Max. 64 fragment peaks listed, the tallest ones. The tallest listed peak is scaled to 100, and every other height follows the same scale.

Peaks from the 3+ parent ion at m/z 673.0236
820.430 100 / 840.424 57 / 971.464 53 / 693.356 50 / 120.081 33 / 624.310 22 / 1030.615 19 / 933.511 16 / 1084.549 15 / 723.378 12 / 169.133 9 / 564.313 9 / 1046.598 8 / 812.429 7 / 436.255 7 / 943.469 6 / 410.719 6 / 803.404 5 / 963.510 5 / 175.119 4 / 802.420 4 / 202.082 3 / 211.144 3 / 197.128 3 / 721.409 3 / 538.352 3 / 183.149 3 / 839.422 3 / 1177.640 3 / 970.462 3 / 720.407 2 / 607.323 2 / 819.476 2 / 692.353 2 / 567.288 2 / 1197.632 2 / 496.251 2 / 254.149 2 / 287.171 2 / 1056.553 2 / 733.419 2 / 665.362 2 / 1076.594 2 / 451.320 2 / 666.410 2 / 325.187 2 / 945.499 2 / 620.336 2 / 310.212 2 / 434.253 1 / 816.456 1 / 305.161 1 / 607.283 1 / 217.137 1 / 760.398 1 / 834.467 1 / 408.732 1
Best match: (tmtpro)-MQEFMILPVGASSFR - 0.99
Modifications: a TMTpro tag on the N-terminus; Share of listed intensity explained: 87%; Cleavages seen: 12 of 14; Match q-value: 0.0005; Order taken from the database: S12-F14
Identified fragments: {"120.081": "F immonium", "169.133": "PV-CO internal", "175.119": "y1", "183.149": "LP-CO internal", "197.128": "PV internal", "211.144": "LP internal", "254.149": "PVG internal", "305.161": "y2-NH3", "310.212": "LPV internal", "325.187": "PVGA internal", "410.719": "y8^2", "436.255": "b1", "496.251": "y4", "564.313": "b2", "567.288": "y5", "607.283": "y6-NH3", "624.310": "y6", "665.362": "a3", "693.356": "b3", "723.378": "y7", "802.420": "y8-H2O", "803.404": "y8-NH3", "812.429": "a4", "820.430": "y8", "840.424": "b4", "933.511": "y9", "943.469": "a5", "971.464": "b5", "1046.598": "y10", "1056.553": "a6", "1084.549": "b6", "1177.640": "y11", "1197.632": "b7"}
Probable second peptide in the scan: (tmtpro)-EWLTELFQQSK(tmtpro), 3+, precursor 673.05. Ions: y1 451.320, y2 538.352, b2 620.336, y3 666.410, b3 733.419, b4 834.467, b5 963.510, b6 1076.594

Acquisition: This sample is of Rattus norvegicus origin. Experimental condition: material: hippocampus; time: aged (70 weeks old at start); tmt mix: ethanol gavage and water gavage rats; fraction: 5. The proteins underwent trypsin digestion. Tandem mass spectra were obtained on Q Exactive HF.